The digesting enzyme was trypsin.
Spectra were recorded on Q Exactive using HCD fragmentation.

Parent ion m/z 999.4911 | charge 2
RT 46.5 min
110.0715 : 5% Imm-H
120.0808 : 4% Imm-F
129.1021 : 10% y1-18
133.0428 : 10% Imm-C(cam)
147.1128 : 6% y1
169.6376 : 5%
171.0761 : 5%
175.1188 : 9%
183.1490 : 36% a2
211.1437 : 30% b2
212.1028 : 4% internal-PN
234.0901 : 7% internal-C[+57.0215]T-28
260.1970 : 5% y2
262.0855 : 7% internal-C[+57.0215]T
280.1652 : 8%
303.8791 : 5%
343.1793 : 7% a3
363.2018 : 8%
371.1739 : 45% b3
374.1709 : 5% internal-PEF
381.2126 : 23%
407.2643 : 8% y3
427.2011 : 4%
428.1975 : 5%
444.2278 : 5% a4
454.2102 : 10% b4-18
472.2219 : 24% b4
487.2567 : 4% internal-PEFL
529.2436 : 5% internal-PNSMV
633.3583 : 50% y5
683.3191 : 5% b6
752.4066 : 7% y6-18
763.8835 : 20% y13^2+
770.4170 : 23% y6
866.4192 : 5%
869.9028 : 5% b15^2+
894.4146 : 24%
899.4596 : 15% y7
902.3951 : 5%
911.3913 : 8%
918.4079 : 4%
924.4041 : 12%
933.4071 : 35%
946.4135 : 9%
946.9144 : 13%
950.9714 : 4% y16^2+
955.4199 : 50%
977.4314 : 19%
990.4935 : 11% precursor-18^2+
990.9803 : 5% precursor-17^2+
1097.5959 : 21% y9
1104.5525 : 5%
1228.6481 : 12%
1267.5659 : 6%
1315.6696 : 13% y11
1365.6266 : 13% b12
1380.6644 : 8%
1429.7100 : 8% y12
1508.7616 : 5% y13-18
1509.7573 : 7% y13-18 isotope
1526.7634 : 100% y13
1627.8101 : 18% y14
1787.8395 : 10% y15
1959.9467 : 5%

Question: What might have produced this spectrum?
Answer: PLC[+57.0215]TPNSMVVEHPEFLK, probability 99%

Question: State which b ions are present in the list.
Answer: b2, b3, b4, b6, b12 and b15.

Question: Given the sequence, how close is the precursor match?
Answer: Referenced to the computed m/z of 999.4948, the error is -3.7 ppm.

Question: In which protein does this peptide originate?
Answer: Isoform 4 of Gelsolin (GSN, P06396-4), residues 2 to 18.